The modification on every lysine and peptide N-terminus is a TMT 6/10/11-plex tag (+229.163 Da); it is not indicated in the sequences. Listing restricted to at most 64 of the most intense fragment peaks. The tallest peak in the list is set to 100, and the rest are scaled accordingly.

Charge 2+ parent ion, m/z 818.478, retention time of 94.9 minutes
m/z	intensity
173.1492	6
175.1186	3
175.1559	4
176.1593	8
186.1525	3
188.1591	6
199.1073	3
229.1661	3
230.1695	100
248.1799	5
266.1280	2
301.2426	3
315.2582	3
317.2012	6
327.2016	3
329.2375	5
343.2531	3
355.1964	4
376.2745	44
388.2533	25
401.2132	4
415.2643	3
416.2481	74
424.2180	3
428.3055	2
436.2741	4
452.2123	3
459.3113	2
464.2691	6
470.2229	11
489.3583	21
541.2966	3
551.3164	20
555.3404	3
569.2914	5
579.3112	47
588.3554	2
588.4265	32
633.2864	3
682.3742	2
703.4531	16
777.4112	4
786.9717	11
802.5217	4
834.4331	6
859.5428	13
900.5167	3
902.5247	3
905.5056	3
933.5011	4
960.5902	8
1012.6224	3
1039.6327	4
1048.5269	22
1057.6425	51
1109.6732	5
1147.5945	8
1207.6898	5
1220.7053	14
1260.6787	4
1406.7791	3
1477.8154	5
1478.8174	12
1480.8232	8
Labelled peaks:
* 376.2745 = y1 +K
* 489.3583 = y2 +I
* 588.4265 = y3 +V
* 703.4531 = y4 +D
* 802.5217 = y5 +V
* 859.5428 = y6 +G
* 960.5902 = y7 +T
* 1057.6425 = y8 +P
* 1220.7053 = y9 +Y
* 416.2481 = b1 +W
* 579.3112 = b2 +Y
* 777.4112 = b4 +PT
* 834.4331 = b5 +G
* 933.5011 = b6 +V
* 1048.5269 = b7 +D
* 1147.5945 = b8 +V
* 1260.6787 = b9 +I
* 1039.6327 = y8-H2O
* 388.2533 = a1
* 551.3164 = a2
* 905.5056 = a6
* 199.1073 = int. PT
* 355.1964 = int. PTGV
* 470.2229 = int. PTGVD
* 569.2914 = int. PTGVDV
* 230.1695 = cleaved tag
Candidates:
1) WYPTGVDVIK: 0.99
Monoisotopic mass: 1634.9438 Da | Bond coverage: 9 of 9 | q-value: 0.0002 | Observed mass: 1634.941 Da | Residues whose order the peaks leave open: none

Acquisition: In terms of species, the sample is from Drosophila melanogaster. The study asks how the skeletal muscle proteome of Drosophila changes with age, as part of work on the ubiquitin-conjugating enzyme UBE2D/eff in proteostasis. Thoraces from young (1-week) and old (8-week) male w1118 flies (5 biological replicates each) were TMT-labelled, pooled and fractionated, so every run holds all samples. Conditions of this sample: run type: fraction series; strain: w1118; material: thorax (skeletal muscle), male; mixed conditions: age 1 week and 8 weeks; fraction: 5. The proteins had been digested by trypsin. MS2 spectra: HCD, acquired on Orbitrap Fusion.